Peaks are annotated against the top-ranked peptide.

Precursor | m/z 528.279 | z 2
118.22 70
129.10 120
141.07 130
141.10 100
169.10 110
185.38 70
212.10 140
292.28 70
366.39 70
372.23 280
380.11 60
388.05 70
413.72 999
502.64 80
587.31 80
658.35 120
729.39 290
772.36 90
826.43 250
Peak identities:
- 129.10: y1-H2O
- 141.07: b2-H2O
- 141.10: int(AP-CO)
- 169.10: int(AP)
- 212.10: b3-H2O
- 372.23: y4
- 413.72: y9(2+)
- 587.31: y6
- 658.35: y7
- 729.39: y8
- 826.43: y9
First choice: GTAPAASQPAGK 0.90
Formula: C44H74N14O16
Monoisotopic mass: 1054.5407 Da
Explained intensity: 82%
Bond coverage: 5 of 11
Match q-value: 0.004
Source protein: Protein bassoon (Bsn, O88737)
Protein's organism: Mus musculus
Measured neutral mass: 1054.543 Da
Order not fixed by the main ion series: G1-A3, S7-Q8, P9-K12

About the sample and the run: Organism of origin: Mus musculus. Sample conditions: material: brain. Proteins were proteolysed with trypsin. Instrument: Q Exactive.